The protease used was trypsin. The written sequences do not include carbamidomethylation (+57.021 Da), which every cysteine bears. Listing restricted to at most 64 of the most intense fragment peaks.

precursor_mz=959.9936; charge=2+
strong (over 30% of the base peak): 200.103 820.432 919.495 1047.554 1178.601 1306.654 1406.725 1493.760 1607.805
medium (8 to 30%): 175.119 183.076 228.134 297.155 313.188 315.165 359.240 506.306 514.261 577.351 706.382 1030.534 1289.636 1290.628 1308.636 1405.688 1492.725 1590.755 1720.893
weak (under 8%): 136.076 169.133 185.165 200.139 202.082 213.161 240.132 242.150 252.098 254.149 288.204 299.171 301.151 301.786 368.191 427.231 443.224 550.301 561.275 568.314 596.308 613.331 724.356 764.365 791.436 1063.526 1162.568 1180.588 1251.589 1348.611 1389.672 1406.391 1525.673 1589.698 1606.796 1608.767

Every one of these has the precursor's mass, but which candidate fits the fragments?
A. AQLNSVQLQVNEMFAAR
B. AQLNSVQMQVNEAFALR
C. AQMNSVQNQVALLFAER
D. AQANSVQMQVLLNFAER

B, that is, AQLNSVQMQVNEAFALR. b and y ions that find a matching peak: 10 for A, 17 for B, 2 for C and 2 for D.

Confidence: 0.99
Identified fragments: 175.119 (y1), 288.204 (y2), 359.240 (y3), 506.306 (y4), 577.351 (y5), 706.382 (y6), 820.432 (y7), 919.495 (y8), 1047.554 (y9), 1178.601 (y10), 1306.654 (y11), 1606.796 (y14), 200.103 (b2), 313.188 (b3), 427.231 (b4), 514.261 (b5), 613.331 (b6), 1030.534 (y9-NH3), 1289.636 (y11-NH3), 183.076 (b2-NH3), 596.308 (b6-NH3), 724.356 (b7-NH3), 200.139 (int(LN-CO)), 202.082 (int(NS)), 228.134 (int(LN)), 242.150 (int(QL)), 297.155 (int(LNS-H2O)), 301.151 (int(NSV)), 315.165 (int(LNS)), 443.224 (int(QLNS))